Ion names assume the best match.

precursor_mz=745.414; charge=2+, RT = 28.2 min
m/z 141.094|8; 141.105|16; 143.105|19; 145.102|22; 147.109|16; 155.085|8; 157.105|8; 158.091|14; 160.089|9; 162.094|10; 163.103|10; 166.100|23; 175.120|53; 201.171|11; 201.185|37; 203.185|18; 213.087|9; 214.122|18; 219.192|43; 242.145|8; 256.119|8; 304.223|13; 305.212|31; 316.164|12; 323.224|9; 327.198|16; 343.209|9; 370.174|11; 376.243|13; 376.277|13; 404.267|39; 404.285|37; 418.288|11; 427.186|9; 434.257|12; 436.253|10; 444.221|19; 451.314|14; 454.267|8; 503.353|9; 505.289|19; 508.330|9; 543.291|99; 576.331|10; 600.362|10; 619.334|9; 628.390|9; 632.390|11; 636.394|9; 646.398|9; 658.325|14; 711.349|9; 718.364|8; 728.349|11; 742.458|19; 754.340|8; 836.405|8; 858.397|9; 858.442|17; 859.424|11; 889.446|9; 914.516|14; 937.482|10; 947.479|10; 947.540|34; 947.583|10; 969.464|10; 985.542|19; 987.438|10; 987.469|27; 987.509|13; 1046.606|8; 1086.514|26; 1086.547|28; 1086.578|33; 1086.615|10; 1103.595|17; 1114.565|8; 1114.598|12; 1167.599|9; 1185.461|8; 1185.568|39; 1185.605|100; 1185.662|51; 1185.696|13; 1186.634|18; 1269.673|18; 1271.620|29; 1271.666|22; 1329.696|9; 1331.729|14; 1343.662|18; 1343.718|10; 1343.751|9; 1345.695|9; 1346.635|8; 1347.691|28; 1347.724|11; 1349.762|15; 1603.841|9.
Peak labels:
158.09,y1-NH3
175.12,y1
305.21,cleaved tag
370.17,y3-NH3
404.29,b1
444.22,y4
503.35,b2
543.29,y5
632.39,b3
658.33,y6
858.44,y8
947.54,b6
969.46,y9-H2O
987.47,y9
1046.61,b7
1086.55,y10
Possible peptides:
1) [iTRAQ8plex]-VVESLDVGPDR, near certain, 99%
Mods: an iTRAQ 8-plex tag on the N-terminus; Elemental formula: C57[13C]7H108N17[15N]O22; Theoretical neutral mass: 1488.8091 Da; Species: Felis catus; Residues the ladder does not order: S4-L5, G8-D10

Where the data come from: Species of origin: Felis catus. Sample conditions: time: 7 days post-infection. Proteins were digested with trypsin. Tandem mass spectra were obtained on TripleTOF 5600.